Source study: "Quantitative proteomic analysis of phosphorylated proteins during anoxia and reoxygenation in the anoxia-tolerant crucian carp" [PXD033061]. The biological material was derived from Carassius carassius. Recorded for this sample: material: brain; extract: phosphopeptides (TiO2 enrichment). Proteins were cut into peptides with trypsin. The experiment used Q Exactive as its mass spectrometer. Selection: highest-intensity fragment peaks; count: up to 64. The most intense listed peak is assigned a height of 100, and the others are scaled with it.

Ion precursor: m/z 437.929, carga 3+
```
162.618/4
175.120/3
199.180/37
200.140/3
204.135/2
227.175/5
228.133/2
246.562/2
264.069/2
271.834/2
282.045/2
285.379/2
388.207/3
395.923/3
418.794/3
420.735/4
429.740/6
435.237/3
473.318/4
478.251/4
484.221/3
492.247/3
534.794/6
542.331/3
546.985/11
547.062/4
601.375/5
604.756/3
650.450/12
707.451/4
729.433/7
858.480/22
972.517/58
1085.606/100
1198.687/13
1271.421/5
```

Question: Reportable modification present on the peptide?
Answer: The answer is no.

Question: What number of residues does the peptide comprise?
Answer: It contains 11 residues.

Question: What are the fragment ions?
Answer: 204.14 y2 +GK | 473.32 y4 +RL | 601.38 y5 +Q | 729.43 y6 +Q | 858.48 y7 +E | 429.74 y7(2+) | 972.52 y8 +N | 1085.61 y9 +I | 1198.69 y10 +I | 227.18 b2 +LI | 420.74 y7-18(2+) | 478.25 y8-17(2+) | 534.79 y9-17(2+) | 199.18 a2 | 200.14 int(IN-28) | 228.13 int(IN)

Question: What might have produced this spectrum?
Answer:
1. LIINEQQRLGK (0.99)

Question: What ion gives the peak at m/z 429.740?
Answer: That's y7(2+) at m/z 429.740, in other words the last 7 residues (EQQRLGK), charge 2+.

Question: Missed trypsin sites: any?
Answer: 1 altogether: after R8.